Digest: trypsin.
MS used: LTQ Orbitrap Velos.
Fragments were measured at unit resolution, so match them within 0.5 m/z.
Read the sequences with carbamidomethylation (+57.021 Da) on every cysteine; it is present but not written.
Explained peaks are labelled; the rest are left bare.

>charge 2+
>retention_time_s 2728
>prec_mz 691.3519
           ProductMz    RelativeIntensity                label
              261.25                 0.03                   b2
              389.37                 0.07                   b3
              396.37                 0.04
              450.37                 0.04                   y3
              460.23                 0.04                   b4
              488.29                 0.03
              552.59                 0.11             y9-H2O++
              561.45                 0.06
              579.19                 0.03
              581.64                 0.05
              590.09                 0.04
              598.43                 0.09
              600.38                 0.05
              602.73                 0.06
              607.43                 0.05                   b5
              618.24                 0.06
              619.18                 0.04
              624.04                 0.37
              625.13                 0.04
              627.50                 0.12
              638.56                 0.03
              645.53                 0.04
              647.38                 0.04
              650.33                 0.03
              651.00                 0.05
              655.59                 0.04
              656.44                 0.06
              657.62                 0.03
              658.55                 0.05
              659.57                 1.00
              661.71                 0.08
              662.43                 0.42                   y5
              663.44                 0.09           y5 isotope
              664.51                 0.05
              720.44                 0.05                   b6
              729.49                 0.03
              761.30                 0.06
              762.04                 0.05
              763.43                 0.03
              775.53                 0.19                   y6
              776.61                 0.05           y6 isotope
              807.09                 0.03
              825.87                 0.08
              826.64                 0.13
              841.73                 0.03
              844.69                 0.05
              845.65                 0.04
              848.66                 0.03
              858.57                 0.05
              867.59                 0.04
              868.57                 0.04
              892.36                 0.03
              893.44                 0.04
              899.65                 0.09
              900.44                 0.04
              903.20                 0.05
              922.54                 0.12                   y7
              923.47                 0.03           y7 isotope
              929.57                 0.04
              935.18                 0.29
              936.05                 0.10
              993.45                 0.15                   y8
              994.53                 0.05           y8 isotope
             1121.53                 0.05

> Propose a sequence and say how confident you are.
M(+15.99)LQAFLPDM(+15.99)KR
ID confidence: very high